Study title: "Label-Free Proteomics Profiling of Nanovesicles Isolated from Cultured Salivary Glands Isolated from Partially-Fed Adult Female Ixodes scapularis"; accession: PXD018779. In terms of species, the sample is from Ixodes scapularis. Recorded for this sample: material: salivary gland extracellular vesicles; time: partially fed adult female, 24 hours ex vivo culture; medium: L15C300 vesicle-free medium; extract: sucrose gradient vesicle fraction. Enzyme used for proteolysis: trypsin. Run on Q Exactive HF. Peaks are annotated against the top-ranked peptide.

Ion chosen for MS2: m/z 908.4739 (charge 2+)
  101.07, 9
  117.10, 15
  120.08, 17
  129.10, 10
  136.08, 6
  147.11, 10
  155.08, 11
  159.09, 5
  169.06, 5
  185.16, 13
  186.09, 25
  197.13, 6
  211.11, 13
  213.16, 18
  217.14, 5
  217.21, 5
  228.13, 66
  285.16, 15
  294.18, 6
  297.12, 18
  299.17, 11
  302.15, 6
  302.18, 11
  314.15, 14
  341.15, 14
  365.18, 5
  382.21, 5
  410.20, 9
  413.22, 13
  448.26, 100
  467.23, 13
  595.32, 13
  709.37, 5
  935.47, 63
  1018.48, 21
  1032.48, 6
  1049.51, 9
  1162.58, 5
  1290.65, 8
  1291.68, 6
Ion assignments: y1 +K 147.11; y2 +F 294.18; y4 +PG 448.26; y5 +F 595.32; y6 +N 709.37; y8 +PE 935.47; y9 +N 1049.51; y10 +L 1162.58; y12 +GA 1290.65; b2 +VQ 228.13; b3 +G 285.16; b4 +Q 413.22; y1-H2O 129.10; y9-NH3 1032.48; b2-NH3 211.11; int. PG 155.08; int. QG 186.09; int. GQI 299.17; int. FPG 302.15; int. QGQ 314.15; int. NPE 341.15; immonium Q 101.07; immonium F 120.08
Putative peptide: VQGQIGALNPENFPGFK [99%]
Modifications: none; Formula: C83H126N22O24; Matched intensity: 73%; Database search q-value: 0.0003; Source protein: ML domain-containing protein, putative (8054086, B7PL51); Location: 107-123; Order not shown by the fragments: V1-Q2, G6-A7, P10-E11, P14-G15